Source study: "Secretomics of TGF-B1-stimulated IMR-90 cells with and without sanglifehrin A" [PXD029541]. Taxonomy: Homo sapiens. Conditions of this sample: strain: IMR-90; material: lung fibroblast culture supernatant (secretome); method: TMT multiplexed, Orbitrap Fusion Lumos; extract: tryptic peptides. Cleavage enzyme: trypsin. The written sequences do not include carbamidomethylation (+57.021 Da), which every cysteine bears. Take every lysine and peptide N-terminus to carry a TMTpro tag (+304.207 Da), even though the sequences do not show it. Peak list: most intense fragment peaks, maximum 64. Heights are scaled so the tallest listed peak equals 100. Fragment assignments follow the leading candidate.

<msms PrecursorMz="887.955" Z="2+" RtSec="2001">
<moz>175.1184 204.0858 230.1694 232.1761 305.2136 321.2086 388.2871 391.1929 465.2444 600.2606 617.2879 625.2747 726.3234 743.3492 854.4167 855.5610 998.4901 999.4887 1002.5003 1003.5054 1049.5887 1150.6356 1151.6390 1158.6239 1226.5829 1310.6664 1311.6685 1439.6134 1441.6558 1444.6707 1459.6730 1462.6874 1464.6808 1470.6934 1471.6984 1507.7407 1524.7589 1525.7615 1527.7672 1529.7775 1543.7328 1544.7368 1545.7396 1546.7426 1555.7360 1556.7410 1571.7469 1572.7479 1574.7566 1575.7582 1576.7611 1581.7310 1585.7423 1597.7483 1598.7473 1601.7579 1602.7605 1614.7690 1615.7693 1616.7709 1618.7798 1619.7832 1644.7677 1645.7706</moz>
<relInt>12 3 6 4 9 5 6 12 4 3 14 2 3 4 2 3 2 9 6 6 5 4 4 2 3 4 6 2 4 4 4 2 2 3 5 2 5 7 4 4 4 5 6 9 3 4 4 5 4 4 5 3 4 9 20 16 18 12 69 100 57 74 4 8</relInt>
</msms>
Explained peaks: 175.1184 (y1+) | 391.1929 (y3+) | 617.2879 (y5+) | 1049.5887 (y6+) | 1150.6356 (y7+) | 1310.6664 (y8+) | 465.2444 (b1+) | 625.2747 (b2+) | 726.3234 (b3+) | 1158.6239 (b4+) | 600.2606 (y5-NH3+) | 305.2136 (tag ion) | 1151.6390 (y7+ isotope) | 1311.6685 (y8+ isotope)
Leading candidate: CCTKPESER
ID confidence: 90%
PTMs: only the fixed ones
Molecular formula: C60[13C]14H125N17[15N]4O24S2
Monoisotopic mass: 1773.8999 Da
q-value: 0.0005